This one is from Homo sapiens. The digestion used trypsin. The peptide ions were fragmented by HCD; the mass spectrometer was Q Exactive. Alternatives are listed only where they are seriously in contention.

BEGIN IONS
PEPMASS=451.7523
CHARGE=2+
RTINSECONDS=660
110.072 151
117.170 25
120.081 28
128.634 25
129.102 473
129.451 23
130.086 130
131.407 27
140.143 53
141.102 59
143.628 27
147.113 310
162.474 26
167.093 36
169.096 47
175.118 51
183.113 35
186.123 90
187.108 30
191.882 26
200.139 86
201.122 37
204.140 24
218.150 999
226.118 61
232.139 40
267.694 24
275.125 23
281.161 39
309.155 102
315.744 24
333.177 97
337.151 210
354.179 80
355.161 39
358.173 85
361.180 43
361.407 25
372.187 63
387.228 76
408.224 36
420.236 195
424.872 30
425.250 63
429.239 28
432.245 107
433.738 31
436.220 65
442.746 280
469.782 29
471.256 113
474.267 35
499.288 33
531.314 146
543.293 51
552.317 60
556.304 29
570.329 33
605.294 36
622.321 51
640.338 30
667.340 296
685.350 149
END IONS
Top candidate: EGK[Carbamidomethyl]VVDAK
Match confidence: 0.55
Also possible: [Carbamidomethyl]-EGKVVDAK (prob. 0.10)
Peak identities (first sequence): y1-H2O (129.102) | y1-NH3 (130.086) | y1 (147.113) | y2-H2O (200.139) | y2-NH3 (201.122) | y2 (218.150) | y3 (333.177) | b3-H2O (354.179) | b3-NH3 (355.161) | b3 (372.187) | y7(2+) (387.228) | y4 (432.245) | parent-H2O(2+) (442.746) | b4 (471.256) | K[Carbamidomethyl]VVD internal (499.288) | y5 (531.314) | b5-H2O (552.317) | b5 (570.329) | b6-H2O (667.340) | b6 (685.350)